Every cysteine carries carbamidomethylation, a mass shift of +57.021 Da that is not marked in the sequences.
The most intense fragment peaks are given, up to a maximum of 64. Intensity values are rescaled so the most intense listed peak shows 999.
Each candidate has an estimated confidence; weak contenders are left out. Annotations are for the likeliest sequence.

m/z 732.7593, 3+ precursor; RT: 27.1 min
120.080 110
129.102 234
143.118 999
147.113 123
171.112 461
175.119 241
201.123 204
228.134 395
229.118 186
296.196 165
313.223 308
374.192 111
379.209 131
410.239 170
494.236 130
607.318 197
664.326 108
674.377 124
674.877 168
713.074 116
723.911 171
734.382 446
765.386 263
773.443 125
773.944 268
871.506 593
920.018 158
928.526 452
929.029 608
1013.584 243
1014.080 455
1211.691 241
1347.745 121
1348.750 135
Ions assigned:
- 175.119: y1 +R
- 1347.745: y13
- 674.377: y13(2+)
- 723.911: y14(2+) +V
- 773.443: y15(2+) +V
- 871.506: y17(2+) +PV
- 928.526: y18(2+) +N
- 1013.584: y20(2+) +GI
- 171.112: b2 +AV
- 228.134: b3 +G
- 920.018: y18-17(2+)
- 143.118: a2
- 201.123: internal-DL-28
- 229.118: internal-DL
- 296.196: internal-PVV
- 410.239: internal-NPVV
- 674.877: y13(2+) 13C
- 929.029: y18(2+) 13C
- 1014.080: y20(2+) 13C
- 1348.750: y13 13C
Putative peptide: AVGINPVVVHGGGPQIGDLLKR (confidence 0.90)
Modified residues: none
Calculated mass: 2195.2539 Da
Mass error: +1.0 ppm
Matched intensity: 69%
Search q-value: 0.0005
Measured neutral mass: 2195.256 Da
Order taken from the database: A1-V2, P6-V7, H10-K21

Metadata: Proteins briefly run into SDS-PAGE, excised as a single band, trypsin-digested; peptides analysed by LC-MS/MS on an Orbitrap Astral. Conditions of this sample: material: biological traces on historical clothing; extract: SDS-PAGE single band, trypsin digest. Proteins were subjected to digestion with trypsin. Note that the instrument was Orbitrap Astral.